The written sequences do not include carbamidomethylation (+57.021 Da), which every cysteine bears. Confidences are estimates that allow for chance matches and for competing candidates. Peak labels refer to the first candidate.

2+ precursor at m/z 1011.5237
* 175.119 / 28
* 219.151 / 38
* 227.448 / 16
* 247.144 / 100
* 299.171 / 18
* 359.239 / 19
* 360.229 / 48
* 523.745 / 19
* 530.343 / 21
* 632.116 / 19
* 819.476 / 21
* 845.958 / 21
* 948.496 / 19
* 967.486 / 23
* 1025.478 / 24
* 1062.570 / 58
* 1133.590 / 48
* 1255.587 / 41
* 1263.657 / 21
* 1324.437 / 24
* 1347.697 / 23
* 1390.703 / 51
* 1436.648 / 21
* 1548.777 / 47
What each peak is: [(175.12, "y1 +R"), (359.24, "y3 +LA"), (530.34, "y4 +K[+43.0058]"), (819.48, "y7 +AAF"), (1062.57, "y9 +NE"), (1133.59, "y10 +A"), (1390.70, "y13 +GAE"), (247.14, "b2 +VF"), (360.23, "b3 +L"), (219.15, "a2"), (299.17, "int. LAN")]
Putative IDs: {"VFLANSGAEANEAAFK[+43.0058]LAR": "90%"}
Mods: carbamylation on K16
Formula: C89H140N26O28
Theoretical neutral mass: 2021.0330 Da
Error: -0.1 ppm
Explained intensity: 59%
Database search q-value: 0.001
Protein: Succinylornithine transaminase/acetylornithine aminotransferase (aruC, O30508)
Residues: 102-120
Species: Pseudomonas aeruginosa
Neutral mass: 2021.033 Da
Stretches of unproven order: V1-F2, A4-S6, G7-E9, N11-E12, A13-F15, L17-A18

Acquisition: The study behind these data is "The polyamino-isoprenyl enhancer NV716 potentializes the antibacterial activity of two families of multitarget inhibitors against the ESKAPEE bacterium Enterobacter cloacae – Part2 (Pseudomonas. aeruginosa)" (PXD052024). The sample originates from Pseudomonas aeruginosa BWHPSA046. Experimental condition: strain: PAO1; material: total cell lysate; extract: streptavidin enrichment of desthiobiotin-clicked proteins. The digestion used trypsin. Instrument | Q Exactive Plus. Fragment m/z values are singly charged equivalents where a charge could be assigned, and as recorded otherwise.